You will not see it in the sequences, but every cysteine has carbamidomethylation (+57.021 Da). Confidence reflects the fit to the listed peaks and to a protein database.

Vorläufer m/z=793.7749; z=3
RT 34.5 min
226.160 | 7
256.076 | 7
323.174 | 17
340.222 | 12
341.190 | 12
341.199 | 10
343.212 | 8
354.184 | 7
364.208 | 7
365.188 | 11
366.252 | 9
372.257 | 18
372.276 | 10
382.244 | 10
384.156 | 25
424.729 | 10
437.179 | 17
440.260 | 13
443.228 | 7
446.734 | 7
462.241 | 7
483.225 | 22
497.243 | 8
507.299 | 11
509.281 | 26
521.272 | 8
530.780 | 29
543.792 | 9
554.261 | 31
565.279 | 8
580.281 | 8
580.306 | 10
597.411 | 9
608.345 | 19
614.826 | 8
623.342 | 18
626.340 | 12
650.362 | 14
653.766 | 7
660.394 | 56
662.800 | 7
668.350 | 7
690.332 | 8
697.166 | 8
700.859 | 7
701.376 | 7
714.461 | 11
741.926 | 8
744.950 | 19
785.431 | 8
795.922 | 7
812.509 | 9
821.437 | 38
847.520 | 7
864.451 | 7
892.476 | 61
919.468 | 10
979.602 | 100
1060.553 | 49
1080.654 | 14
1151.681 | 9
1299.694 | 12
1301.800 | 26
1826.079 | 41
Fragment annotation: y10 979.602 | b11 892.476 | y14++ 660.394 | b13 1060.553 | y20 1826.079 | b10 821.437 | b7 554.261 | int. PAPAAT 509.281 | b5 384.156 | b6 483.225 | y3 372.257 | y11 1080.654 | b16 1299.694 | int. PVAAPA 507.299 | y7 714.461 | y12 1151.681 | int. PGGDVA 497.243
Candidates, best first:
* GPGGDVAPVAAPAPAATPAPTAAVPKK, probability 80%
* PGGGDVAPVAAPAPAATPAPTAAVPKK, probability 5%
Neutral mass: 2378.303 Da

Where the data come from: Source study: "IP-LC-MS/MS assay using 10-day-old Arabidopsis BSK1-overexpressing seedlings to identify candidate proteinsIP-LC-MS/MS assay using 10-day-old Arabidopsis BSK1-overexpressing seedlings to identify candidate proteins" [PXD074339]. Material from Arabidopsis thaliana was analysed. Recorded for this sample: material: seedlings; time: 10 days; extract: anti-GFP immunoprecipitation. The protease used was trypsin. Measured on timsTOF Pro (CID).